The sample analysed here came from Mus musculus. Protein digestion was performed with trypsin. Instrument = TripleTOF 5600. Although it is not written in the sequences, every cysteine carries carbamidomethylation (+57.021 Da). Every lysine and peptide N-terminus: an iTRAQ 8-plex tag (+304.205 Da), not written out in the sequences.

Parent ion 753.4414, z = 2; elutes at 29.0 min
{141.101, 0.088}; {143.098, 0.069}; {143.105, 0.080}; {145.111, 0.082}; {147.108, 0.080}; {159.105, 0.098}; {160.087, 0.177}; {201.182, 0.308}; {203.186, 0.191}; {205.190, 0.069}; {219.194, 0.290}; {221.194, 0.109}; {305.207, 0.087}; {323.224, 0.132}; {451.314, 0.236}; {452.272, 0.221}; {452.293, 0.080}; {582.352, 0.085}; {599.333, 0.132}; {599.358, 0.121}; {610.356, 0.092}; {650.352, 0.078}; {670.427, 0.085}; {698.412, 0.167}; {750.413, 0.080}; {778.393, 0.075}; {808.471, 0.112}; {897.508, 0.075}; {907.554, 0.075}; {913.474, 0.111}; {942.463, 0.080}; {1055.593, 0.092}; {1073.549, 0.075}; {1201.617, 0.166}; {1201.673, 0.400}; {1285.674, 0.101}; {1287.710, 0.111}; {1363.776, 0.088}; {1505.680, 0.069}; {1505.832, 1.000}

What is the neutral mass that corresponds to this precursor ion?
Neutral mass: 1504.868 Da; formula: (m/z − 1.00728) × 2.

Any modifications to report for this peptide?
No, nothing to report.

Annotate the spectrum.
| m/z | ion |
|---|---|
| 451.314 | y1 |
| 808.471 | y5 |
| 907.554 | y6 |
| 452.272 | b1 |
| 599.358 | b2 |
| 698.412 | b3 |
| 1055.593 | b7 |
| 670.427 | a3 |

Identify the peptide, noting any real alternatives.
FFVANTAK [98%]

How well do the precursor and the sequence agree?
The calculated m/z equals 753.4504; accordingly, the error equals -12.0 ppm.